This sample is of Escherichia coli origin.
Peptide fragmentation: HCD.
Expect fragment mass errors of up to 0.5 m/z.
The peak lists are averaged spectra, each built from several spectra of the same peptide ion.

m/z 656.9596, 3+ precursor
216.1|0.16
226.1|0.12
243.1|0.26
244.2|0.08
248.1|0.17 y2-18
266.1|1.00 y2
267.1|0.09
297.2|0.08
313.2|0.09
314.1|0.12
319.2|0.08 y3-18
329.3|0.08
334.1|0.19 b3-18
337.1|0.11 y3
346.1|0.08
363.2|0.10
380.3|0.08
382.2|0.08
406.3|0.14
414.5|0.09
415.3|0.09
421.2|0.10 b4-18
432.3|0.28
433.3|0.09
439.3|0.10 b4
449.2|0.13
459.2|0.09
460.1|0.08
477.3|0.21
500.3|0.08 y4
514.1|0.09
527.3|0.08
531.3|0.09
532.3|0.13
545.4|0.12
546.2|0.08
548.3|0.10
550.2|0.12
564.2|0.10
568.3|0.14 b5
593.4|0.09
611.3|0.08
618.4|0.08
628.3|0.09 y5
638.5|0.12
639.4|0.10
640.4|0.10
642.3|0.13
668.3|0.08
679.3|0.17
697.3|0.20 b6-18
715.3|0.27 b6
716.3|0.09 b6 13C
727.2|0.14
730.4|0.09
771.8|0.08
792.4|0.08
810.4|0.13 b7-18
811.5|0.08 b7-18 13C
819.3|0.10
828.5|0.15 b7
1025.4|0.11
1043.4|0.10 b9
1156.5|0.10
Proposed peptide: TSYSEFLSQLANQYASC(+57.02) [99%]
Modified residues: carbamidomethylation on C17
Matched intensity: 37%
From protein: High-affinity zinc uptake system protein ZnuA (znuA, P39172)
Residues: 290-306